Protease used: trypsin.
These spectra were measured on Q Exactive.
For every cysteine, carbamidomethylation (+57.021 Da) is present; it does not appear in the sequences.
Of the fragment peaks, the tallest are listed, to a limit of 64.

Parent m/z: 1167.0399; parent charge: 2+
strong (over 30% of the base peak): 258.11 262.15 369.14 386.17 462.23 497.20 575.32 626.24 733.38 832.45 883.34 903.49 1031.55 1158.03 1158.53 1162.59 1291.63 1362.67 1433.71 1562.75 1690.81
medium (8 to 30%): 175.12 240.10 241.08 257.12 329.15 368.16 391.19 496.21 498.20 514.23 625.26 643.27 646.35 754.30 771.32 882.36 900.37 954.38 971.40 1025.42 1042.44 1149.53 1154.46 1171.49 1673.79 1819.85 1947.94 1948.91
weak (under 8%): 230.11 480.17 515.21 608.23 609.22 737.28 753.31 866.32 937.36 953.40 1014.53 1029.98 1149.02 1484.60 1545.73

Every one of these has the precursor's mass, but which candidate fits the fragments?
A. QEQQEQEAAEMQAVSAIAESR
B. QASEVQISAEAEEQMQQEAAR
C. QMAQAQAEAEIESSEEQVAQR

Option: A; peptide: QEQQEQEAAEMQAVSAIAESR. In terms of matched b and y ions, the counts are 26 for A, 2 for B and 1 for C.

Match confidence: 0.99
Explained peaks: 733.38 is y7 | 462.23 is y4 | 1158.53 is prec-NH3²⁺ | 1362.67 is y13 | 1433.71 is y14 | 1291.63 is y12 | 1162.59 is y11 | 903.49 is y9 | 386.17 is b3 | 1562.75 is y15 | 1158.03 is prec-H2O²⁺ | 1031.55 is y10 | 626.24 is b5-NH3 | 369.14 is b3-NH3 | 262.15 is y2 | 832.45 is y8 | 883.34 is b7-NH3 | 497.20 is b4-NH3 | 258.11 is b2 | 1690.81 is y16 | 575.32 is y5 | 1819.85 is y17 | 646.35 is y6 | 643.27 is b5 | 240.10 is b2-H2O | 391.19 is y3 | 368.16 is b3-H2O | 954.38 is b8-NH3 | 754.30 is b6-NH3 | 625.26 is b5-H2O | 514.23 is b4 | 241.08 is b2-NH3 | 257.12 is internal-QQ | 496.21 is b4-H2O | 1025.42 is b9-NH3 | 971.40 is b8 | 900.37 is b7 | 175.12 is y1 | 1673.79 is y16-NH3 | 498.20 is b4-NH3 M+1 | 882.36 is b7-H2O | 1042.44 is b9 | 771.32 is b6 | 329.15 is internal-QEA | 1171.49 is b10 | 1154.46 is b10-NH3 | 515.21 is internal-EQQE | 1484.60 is b13-NH3 | 1029.98 is y19-NH3²⁺ | 953.40 is b8-H2O | 753.31 is b6-H2O | 230.11 is a2 | 1014.53 is y10-NH3 | 1545.73 is y15-NH3